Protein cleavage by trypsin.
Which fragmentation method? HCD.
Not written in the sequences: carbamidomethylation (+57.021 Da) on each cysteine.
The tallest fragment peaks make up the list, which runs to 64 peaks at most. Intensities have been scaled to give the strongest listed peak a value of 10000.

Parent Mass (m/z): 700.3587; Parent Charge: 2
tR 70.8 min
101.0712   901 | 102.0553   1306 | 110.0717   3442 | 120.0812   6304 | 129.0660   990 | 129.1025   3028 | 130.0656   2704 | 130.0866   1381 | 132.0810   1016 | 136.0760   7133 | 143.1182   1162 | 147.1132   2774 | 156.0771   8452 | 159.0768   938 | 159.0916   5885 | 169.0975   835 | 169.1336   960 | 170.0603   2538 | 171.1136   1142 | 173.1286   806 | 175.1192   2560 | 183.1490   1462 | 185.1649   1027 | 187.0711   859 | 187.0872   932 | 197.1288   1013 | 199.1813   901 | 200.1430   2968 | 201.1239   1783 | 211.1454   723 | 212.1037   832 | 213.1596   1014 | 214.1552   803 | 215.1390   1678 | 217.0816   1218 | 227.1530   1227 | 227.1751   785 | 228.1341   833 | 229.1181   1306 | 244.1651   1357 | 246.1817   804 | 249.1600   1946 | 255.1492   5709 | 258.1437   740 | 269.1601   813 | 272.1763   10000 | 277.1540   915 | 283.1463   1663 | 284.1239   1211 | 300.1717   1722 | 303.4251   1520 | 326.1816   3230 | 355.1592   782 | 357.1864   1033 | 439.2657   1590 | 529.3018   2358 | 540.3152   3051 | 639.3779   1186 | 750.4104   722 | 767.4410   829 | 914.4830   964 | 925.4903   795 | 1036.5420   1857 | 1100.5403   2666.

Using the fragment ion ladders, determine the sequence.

Precursor at m/z 700.3587 and 2+, hence neutral mass 1398.703 Da.

The y series goes from the C-terminus, and its starting value is water plus a proton (19.018):
y1 156.0771: +137.0593 = H
y2 269.1601: +113.0830 = L/I
y3 326.1816: +57.0215 = G
y4 439.2657: +113.0841 = L/I
y5 540.3152: +101.0495 = T
y6 639.3779: +99.0627 = V
y7 767.4410: +128.0631 = Q
y8 914.4830: +147.0420 = M(+15.99)
y10 1100.5403: +186.0573 = a gap that could be A + D, or E + G
From the last y ion to the intact peptide (MH+): 299.17 = a gap that could be L/I + W

b ladder from the N-terminus, baseline proton = 1.007:
b2 300.1717: +299.1644 = a gap that could be L/I + W
b3 357.1864: +57.0147 = G

Across the two ladders, b 357.1864 to the complement of y 914.4830: 129.05 = E

These singly charged ions give only part of the sequence: [299.1644]GEM(+15.99)QVTLGLH. Any L could be I.

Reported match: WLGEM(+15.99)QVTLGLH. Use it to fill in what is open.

The gap of 299.1644 is WL, calculated 299.163.
Total: 1398.697 Da calculated, 1398.703 Da from the precursor.

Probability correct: 99%
Peak annotations:
  101.0712 imm. Q
  102.0553 imm. E
  110.0717 imm. H
  156.0771 y1
  159.0916 imm. W
  269.1601 y2
  272.1763 a2
  300.1717 b2
  326.1816 y3
  357.1864 b3
  439.2657 y4
  540.3152 y5
  639.3779 y6
  750.4104 y7-NH3
  767.4410 y7
  914.4830 y8
  1036.5420 y10-CH4SO
  1100.5403 y10